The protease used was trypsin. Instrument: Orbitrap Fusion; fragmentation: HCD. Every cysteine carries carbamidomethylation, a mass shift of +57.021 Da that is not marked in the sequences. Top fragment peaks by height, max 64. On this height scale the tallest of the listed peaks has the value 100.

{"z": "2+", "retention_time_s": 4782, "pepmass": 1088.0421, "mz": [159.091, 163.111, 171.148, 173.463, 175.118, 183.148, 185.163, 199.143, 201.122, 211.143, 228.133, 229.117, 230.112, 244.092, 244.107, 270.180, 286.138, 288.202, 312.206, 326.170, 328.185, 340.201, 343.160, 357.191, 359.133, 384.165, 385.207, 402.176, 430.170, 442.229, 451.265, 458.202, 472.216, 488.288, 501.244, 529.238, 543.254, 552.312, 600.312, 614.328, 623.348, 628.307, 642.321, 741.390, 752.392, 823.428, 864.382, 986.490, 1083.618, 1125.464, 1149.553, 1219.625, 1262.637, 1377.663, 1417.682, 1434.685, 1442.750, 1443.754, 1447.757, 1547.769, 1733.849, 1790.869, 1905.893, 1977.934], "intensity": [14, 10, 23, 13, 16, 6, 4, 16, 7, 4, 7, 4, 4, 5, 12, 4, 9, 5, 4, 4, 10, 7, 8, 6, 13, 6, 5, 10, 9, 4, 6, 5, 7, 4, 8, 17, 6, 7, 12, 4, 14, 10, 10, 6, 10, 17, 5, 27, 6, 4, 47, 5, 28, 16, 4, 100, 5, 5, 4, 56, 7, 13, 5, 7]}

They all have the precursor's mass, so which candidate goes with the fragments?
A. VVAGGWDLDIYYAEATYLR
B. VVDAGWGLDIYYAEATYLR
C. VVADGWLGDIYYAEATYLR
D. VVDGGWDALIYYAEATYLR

Select C (VVADGWLGDIYYAEATYLR).

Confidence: 0.99
Ions assigned:
159.091	immonium W
171.148	a2
175.118	y1
199.143	b2
201.122	int(DI-CO)
229.117	int(DI)
244.092	int(ADG)
244.107	int(GW)
270.180	b3
286.138	int(VAD)
288.202	y2
343.160	int(VADG)
357.191	int(GWL)
359.133	int(DGW)
385.207	b4
430.170	int(ADGW)
442.229	b5
451.265	y3
472.216	int(DGWL)
552.312	y4
600.312	a6
623.348	y5
628.307	b6
741.390	b7
752.392	y6
823.428	y7
986.490	y8
1149.553	y9
1262.637	y10
1377.663	y11
1434.685	y12
1547.769	y13
1733.849	y14
1790.869	y15
1905.893	y16